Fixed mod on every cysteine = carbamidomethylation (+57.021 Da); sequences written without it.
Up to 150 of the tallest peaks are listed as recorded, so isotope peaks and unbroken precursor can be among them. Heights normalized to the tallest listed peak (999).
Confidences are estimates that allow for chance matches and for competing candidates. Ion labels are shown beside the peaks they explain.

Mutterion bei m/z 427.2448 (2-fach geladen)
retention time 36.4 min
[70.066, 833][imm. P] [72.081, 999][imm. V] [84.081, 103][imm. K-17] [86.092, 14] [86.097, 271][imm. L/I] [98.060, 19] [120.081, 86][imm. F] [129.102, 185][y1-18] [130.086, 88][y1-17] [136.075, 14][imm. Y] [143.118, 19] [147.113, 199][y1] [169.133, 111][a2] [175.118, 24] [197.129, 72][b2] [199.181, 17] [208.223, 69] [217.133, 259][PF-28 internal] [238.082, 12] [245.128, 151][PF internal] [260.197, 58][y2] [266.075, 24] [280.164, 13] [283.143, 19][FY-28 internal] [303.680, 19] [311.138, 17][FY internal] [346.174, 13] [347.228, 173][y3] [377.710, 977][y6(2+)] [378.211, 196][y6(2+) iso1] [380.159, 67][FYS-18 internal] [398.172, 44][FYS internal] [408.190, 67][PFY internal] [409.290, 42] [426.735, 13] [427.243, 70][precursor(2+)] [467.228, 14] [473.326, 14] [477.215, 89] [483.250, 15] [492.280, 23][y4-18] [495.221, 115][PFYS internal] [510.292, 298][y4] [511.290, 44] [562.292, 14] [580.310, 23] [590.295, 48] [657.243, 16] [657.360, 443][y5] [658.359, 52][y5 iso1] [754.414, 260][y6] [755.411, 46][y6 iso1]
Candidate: VPFYSLK [almost certain]
Chemical formula: C43H64N8O10 | Intensity explained: 92% | Backbone bonds with an ion: 6 of 6 | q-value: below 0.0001 | Order not fixed by the main ion series: none

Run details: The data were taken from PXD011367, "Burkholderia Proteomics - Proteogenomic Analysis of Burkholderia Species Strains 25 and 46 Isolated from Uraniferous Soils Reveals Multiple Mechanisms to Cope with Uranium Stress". Sampled organism(s): Burkholderia sp. H5.7(2011). Conditions of this sample: strain: SRS-46; genome: SAMN08567954; material: cells; treatment: uranyl nitrate; dose: 1000 µM uranium; time: 1 day; medium: 4 M medium with 0.04% yeast extract. Digestion was done with trypsin. The instrument was Q Exactive.